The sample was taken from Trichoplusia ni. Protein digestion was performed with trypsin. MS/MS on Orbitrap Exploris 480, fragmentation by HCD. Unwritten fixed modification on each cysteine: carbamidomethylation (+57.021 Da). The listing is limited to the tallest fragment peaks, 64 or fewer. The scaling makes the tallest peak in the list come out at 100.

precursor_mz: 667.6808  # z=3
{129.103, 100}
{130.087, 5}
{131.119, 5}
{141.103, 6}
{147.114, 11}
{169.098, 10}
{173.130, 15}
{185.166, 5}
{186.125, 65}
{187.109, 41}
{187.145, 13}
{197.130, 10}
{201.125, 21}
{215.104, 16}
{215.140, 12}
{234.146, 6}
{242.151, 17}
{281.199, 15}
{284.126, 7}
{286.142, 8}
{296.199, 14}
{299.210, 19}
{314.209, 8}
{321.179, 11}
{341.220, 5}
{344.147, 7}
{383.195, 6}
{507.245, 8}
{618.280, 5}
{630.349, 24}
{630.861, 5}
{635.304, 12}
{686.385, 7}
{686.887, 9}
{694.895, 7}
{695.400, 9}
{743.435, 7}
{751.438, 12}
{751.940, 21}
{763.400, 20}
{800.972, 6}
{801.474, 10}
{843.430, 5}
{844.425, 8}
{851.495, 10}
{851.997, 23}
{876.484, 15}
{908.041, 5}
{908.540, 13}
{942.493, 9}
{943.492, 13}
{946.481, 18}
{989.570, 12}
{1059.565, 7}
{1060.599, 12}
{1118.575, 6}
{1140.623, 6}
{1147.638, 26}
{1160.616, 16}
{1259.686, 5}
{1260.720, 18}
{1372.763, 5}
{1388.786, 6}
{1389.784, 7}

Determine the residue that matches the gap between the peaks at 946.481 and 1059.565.
gap=113.084; residue=leucine or isoleucine (L/I); residue mass=113.084

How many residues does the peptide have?
Its length is 18 residues.

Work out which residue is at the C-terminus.
That is lysine (K).

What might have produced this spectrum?
DVELGDIVTIGECRPLSK
Conf.: 99%

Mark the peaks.
147.114 -> y1, 234.146 -> y2, 946.481 -> y8, 1059.565 -> y9, 1160.616 -> y10, 1259.686 -> y11, 630.349 -> y11 2+, 1372.763 -> y12, 686.887 -> y12 2+, 215.104 -> b2, 344.147 -> b3, 942.493 -> b9, 129.103 -> y1-H2O, 130.087 -> y1-NH3, 187.109 -> a2, 286.142 -> internal LGD, 296.199 -> internal IVT-H2O, 314.209 -> internal IVT

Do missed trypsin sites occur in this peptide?
None present.

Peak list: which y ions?
y1, y2, y8, y9, y10, y11 and y12.

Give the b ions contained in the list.
b2, b3 and b9.